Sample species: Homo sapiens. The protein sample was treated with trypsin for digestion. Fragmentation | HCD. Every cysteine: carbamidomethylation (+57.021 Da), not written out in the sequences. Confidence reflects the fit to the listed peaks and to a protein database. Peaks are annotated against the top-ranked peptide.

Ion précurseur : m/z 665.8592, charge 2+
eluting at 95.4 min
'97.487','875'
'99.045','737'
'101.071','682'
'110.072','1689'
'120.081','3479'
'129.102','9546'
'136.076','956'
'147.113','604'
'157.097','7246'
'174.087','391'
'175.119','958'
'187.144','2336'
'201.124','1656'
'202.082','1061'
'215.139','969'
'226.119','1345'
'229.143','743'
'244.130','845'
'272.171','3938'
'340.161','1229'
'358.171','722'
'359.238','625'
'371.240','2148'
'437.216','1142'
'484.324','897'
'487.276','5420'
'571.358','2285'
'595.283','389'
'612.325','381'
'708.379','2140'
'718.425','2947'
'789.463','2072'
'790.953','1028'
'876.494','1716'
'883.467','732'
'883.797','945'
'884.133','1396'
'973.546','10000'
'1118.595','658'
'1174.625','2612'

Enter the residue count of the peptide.
Residue count: 12.

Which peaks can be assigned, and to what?
175.119 [y1 +R], 272.171 [y2 +P], 371.240 [y3 +V], 484.324 [y4 +I], 571.358 [y5 +S], 718.425 [y6 +F], 789.463 [y7 +A], 876.494 [y8 +S], 973.546 [y9 +P], 487.276 [y9^2], 1174.625 [y11 +SN], 157.097 [b1 +[Carbamyl]-I], 244.130 [b2 +S], 358.171 [b3 +N], 226.119 [b2-H2O], 340.161 [b3-H2O], 437.216 [b4-H2O], 595.283 [b6-H2O], 129.102 [a1], 174.087 [SN-CO internal], 201.124 [SI internal], 202.082 [SN internal], 120.081 [immonium F]

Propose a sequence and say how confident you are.
[Carbamyl]-ISNPSAFSIVPR - 99%

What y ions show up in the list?
y1, y2, y3, y4, y5, y6, y7, y8, y9 and y11.

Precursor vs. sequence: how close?
Using the theoretical m/z of 665.8593, one obtains an error of -0.2 ppm.